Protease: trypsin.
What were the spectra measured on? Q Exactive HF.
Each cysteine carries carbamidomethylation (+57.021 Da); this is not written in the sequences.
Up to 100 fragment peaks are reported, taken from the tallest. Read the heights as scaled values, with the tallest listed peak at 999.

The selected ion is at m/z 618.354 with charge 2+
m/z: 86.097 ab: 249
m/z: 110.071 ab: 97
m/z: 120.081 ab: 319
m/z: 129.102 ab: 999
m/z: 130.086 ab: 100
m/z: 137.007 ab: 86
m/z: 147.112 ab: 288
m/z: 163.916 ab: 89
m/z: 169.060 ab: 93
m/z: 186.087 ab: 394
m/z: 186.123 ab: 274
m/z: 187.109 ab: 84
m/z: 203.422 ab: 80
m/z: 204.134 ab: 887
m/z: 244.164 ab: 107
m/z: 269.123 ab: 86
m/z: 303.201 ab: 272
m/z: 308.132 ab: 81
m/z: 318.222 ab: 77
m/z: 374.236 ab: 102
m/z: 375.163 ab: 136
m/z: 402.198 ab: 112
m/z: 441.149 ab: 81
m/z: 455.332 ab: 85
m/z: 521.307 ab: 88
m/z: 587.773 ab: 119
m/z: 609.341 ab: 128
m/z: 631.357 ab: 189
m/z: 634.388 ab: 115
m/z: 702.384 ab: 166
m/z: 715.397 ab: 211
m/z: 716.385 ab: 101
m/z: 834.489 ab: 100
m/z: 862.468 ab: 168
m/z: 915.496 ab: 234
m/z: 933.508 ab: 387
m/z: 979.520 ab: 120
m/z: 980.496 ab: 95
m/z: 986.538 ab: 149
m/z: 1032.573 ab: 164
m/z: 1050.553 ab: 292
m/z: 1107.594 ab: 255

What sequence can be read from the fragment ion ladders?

The precursor has m/z 618.354 and charge 2+, which gives a neutral mass of 1234.693 Da.

y series read C-terminus first; origin at water plus a proton (19.018):
y1 147.112: +128.094 = K
y2 204.134: +57.022 = G
y3 303.201: +99.067 = V
y4 374.236: +71.035 = A
y5 521.307: +147.071 = F
y6 634.388: +113.081 = L/I
y? 1107.594: +473.206 = a stretch of undetermined residues
Between the last y ion and the whole peptide (MH+): 128.11 = K

Reading from the N-terminal end, the b series starts at a proton (1.007):
b2 186.123: +185.116 = a gap that could be G + K
b4 402.198: +216.075 = a gap that could be D + T, or E + S
b? 715.397: +313.199 = a stretch of undetermined residues
b? 862.468: +147.071 = F
b? 933.508: +71.040 = A
b? 1032.573: +99.065 = V
From the end of the b ladder to the whole peptide (MH+, less water): 185.12 = a gap that could be G + K

Given the precursor mass, the b ion at 186.123 and the y ion at 1107.594 break bonds that are 57.01 apart: G
Given the precursor mass, the b ion at 402.198 and the y ion at 634.388 break bonds that are 200.12 apart: a gap that could be L/I + S, or T + V

From these steps alone: KG<216.075><200.12>LFAVGK. I and L are not distinguished.

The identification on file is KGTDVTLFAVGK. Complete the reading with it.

216.075 = TD (calculated 216.075)
200.12 = VT (calculated 200.116)
Peptide mass: 1234.692 Da (calculated).

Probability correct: 99%
Peak identities: 147.112 = y1; 204.134 = y2; 303.201 = y3; 374.236 = y4; 521.307 = y5; 634.388 = y6; 1107.594 = y11; 186.123 = b2; 402.198 = b4; 715.397 = b7; 862.468 = b8; 933.508 = b9; 1032.573 = b10; 129.102 = y1-H2O; 130.086 = y1-NH3; 187.109 = y2-NH3; 915.496 = b9-H2O; 609.341 = precursor-H2O 2+; 86.097 = imm L/I; 120.081 = imm F